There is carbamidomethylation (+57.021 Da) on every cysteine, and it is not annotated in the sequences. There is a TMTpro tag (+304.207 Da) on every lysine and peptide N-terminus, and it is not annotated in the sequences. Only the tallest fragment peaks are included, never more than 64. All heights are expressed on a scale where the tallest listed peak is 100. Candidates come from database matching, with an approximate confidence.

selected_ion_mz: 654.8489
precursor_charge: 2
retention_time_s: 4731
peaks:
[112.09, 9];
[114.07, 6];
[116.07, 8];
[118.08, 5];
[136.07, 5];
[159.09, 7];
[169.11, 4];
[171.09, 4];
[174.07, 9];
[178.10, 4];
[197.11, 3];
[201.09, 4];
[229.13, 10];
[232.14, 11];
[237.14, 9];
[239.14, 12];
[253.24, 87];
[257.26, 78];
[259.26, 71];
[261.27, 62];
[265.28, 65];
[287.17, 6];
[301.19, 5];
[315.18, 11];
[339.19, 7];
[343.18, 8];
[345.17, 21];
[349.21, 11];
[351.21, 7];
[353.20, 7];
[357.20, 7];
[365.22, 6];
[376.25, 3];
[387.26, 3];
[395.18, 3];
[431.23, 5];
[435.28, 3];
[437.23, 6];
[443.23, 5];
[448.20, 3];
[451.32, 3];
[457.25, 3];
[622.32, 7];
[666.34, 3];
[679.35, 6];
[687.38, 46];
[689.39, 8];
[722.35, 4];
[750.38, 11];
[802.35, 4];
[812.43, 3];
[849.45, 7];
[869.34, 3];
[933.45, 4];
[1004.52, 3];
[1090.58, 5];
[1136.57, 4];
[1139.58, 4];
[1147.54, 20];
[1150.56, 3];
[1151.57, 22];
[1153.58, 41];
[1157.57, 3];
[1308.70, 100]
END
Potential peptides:
- AMDGAVLDGR - tentative
Precursor neutral mass: 1307.683 Da
What each peak is:
p 1308.70
y7 687.38
y2 232.14
b5 750.38
immonium R-NH3 112.09
b6 849.45
b3 622.32
b4 679.35
y4-NH3 443.23
y9 933.45
b1 376.25

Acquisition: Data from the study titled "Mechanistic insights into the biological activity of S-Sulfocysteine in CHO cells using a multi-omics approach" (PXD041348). Sample origin: Cricetulus griseus. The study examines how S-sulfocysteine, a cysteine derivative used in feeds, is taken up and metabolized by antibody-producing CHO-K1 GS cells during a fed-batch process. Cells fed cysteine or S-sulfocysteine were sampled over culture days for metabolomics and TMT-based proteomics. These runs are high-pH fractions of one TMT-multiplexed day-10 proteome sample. Conditions of this sample: run type: fraction series; strain: CHO-K1 GS; material: cells; extract: tryptic peptides, high pH reversed-phase fraction; fraction: fraction 1. The proteins underwent trypsin digestion. The instrument was timsTOF Pro.